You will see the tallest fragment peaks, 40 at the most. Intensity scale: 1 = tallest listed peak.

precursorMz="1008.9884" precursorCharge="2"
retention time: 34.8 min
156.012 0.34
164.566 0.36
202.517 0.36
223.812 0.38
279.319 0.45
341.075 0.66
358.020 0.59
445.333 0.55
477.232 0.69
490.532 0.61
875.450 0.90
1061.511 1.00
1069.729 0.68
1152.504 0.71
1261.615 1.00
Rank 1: IVNENGESIGEGDILENSK 35% / IVNENGESLGEGDILENSK 25%
Observed mass: 2015.962 Da
Fragment annotation (first sequence): y_4+ 477.232; y_8+ 875.450; y_10+ 1061.511; y_12+ 1261.615

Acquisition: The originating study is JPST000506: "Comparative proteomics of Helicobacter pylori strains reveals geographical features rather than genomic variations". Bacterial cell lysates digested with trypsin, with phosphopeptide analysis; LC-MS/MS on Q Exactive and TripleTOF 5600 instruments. Sample conditions: organism: Helicobacter pylori. Peptides were produced with trypsin as the protease.